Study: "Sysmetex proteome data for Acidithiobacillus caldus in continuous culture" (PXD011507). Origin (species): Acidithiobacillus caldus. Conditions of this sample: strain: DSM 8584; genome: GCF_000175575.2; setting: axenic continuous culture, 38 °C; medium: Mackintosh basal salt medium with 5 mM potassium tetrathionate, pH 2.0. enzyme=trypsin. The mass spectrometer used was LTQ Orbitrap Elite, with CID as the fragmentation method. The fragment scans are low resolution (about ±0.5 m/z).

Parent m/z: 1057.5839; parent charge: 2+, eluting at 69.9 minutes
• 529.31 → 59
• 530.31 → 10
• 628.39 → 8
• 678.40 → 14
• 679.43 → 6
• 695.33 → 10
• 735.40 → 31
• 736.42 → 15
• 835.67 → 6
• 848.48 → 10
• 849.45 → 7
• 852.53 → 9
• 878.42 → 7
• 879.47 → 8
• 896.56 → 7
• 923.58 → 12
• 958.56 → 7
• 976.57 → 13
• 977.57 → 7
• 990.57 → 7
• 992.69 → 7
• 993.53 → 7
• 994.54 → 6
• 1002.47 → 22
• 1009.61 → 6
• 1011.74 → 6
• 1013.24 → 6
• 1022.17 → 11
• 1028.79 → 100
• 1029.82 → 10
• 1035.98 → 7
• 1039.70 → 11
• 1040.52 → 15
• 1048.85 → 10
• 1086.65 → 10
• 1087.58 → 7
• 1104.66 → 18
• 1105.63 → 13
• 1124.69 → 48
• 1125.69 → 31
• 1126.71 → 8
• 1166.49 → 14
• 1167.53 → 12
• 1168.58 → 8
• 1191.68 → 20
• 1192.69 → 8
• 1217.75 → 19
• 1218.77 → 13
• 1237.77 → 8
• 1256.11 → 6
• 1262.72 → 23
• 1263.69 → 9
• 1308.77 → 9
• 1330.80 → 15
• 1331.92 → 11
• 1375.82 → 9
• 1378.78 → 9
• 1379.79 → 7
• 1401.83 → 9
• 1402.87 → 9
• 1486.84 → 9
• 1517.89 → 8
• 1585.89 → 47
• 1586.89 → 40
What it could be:
- LGGAQAVAALAYGTELVPAVDK (confidence 90%)
Formula: C95H156N24O30
Monoisotopic mass: 2113.1419 Da
Bonds covered: 7 of 21
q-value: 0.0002
Measured neutral mass: 2113.153 Da
Order not fixed by the main ion series: L1-V7, G13-L16, P18-K22
Ion assignments: 529.31: y5, 530.31: y5 isotope, 628.39: y6, 852.53: b10, 923.58: b11, 1028.79: y10, 1029.82: y10 isotope, 1048.85: prec-H2O++, 1086.65: b12, 1087.58: b12 isotope, 1191.68: y11, 1192.69: y11 isotope, 1262.72: y12, 1263.69: y12 isotope, 1375.82: y13, 1486.84: b16, 1517.89: y15, 1585.89: b17, 1586.89: b17 isotope